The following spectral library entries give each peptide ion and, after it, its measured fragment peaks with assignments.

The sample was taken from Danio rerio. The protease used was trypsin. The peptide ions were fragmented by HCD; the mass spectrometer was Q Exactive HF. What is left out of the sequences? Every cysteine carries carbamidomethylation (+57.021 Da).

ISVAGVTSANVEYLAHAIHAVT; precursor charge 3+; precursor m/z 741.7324
110.072; I=461 imm. H
120.081; I=548
129.103; I=394
130.086; I=90
136.076; I=354 imm. Y
143.118; I=200 int VA-CO
147.113; I=163
159.092; I=91
159.113; I=254 int SV-CO
171.113; I=242 int VA
173.129; I=364 a2+
175.119; I=146
183.114; I=353 b2-H2O+
183.150; I=101
187.108; I=207 int SV
200.139; I=117
201.124; I=805 b2+
209.105; I=173 int AH
215.139; I=92
228.135; I=345 int VAG
240.134; I=121 int SVA-H2O
258.145; I=285 int SVA
282.182; I=999 b3-H2O+
297.156; I=306
299.208; I=133
300.191; I=332 b3+
308.171; I=92 int HAV
311.172; I=128
315.166; I=197 int SVAG
322.186; I=146 int LAH
329.183; I=140 int AGVT
343.235; I=160 a4+
371.229; I=98 b4+
374.167; I=141 int TSAN
393.224; I=105 int LAHA
396.226; I=236
398.205; I=86
410.238; I=91 b5-H2O+
414.235; I=102
427.231; I=395 y4+
456.212; I=88
473.236; I=133
530.280; I=112
601.318; I=98
611.356; I=135 y6+
629.347; I=164
654.327; I=98
689.359; I=135
690.351; I=114
700.385; I=167
704.362; I=293
719.373; I=131 y13++
738.881; I=121
739.873; I=330
748.416; I=337 y7+
754.896; I=112 y14++
758.411; I=91
780.397; I=98
782.411; I=166
789.415; I=304 y15-H2O++
798.412; I=280 y15++
809.409; I=86
813.471; I=102
817.917; I=347
819.451; I=315 y8+
839.439; I=87
839.931; I=117 y16-H2O++
848.942; I=343 y16++
849.442; I=458 y16++ iso1
853.444; I=233
867.453; I=208
870.467; I=93
877.462; I=176
878.446; I=102
898.468; I=211 y17++
902.982; I=150
903.480; I=184
903.966; I=97
918.459; I=100 y18-NH3++
926.979; I=321 y18++
932.540; I=231 y9+
933.499; I=119
935.473; I=104
962.510; I=213 y19++
963.007; I=278 y19++ iso1
976.522; I=129
1006.507; I=109
1011.525; I=96
1012.520; I=108
1029.493; I=104
1095.598; I=325 y10+
1105.573; I=222
1219.618; I=103
1224.641; I=472 y11+
1270.636; I=126
1323.710; I=202 y12+
1437.751; I=255 y13+
1508.780; I=126 y14+
1595.800; I=109 y15+
1696.858; I=94 y16+
Posterior probability: 99%